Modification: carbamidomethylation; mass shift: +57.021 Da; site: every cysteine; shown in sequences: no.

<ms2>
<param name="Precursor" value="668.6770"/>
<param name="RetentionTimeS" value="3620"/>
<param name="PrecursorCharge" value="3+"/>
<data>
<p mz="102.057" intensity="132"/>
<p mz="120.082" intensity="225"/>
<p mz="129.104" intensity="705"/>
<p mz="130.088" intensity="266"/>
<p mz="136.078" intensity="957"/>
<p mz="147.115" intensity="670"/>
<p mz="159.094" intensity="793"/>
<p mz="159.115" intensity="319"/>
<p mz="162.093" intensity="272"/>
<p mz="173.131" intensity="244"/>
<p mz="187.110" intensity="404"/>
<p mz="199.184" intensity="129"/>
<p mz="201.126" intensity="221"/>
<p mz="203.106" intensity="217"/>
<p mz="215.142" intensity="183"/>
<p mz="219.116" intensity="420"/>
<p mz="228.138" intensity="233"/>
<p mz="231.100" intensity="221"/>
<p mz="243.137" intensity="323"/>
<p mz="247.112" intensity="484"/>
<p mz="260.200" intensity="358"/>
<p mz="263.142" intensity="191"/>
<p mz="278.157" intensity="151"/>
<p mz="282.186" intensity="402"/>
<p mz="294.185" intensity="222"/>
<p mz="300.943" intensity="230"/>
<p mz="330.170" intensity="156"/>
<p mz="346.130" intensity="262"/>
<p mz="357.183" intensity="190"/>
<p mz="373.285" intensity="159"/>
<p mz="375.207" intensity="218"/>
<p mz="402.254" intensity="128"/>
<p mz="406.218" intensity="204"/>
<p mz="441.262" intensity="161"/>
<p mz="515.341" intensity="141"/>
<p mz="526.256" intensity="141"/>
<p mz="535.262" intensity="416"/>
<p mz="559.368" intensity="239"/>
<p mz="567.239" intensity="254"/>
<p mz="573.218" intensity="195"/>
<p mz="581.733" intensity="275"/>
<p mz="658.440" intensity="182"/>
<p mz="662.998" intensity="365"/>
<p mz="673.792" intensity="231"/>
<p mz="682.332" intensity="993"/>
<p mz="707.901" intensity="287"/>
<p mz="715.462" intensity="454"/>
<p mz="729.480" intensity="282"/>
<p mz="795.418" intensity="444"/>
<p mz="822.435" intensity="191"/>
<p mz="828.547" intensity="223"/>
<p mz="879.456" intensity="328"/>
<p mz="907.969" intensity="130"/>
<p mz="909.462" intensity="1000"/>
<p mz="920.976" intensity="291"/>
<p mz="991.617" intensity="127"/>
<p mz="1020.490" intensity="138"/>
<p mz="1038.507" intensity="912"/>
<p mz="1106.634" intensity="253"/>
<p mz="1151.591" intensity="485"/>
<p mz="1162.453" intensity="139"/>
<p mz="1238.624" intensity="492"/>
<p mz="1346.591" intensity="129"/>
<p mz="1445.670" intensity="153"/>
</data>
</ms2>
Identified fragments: y1 at 147.115 | y2 at 260.200 | y3 at 373.285 | y4 at 559.368 | y5 at 658.440 | y6 at 729.480 | y12^2 at 707.901 | y14^2 at 822.435 | y15^2 at 879.456 | y16^2 at 907.969 | b2 at 247.112 | b10 at 1162.453 | b10^2 at 581.733 | b12 at 1346.591 | b12^2 at 673.792 | y1-H2O at 129.104 | y1-NH3 at 130.088 | b10-NH3^2 at 573.218 | a1 at 162.093 | a2 at 219.116 | parent-NH3^3 at 662.998 | imm. Y at 136.078 | imm. W at 159.094
Rank 1: [+26.0157]-YGNNDDRADDIAVWLLK (favoured)

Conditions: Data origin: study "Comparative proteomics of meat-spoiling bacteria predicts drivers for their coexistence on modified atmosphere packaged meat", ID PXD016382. The sample: material: bacterial cells; medium: meat simulation medium; time: exponential growth phase. Digestion was done with trypsin. Instrument and fragmentation method: Q Exactive HF-X, HCD.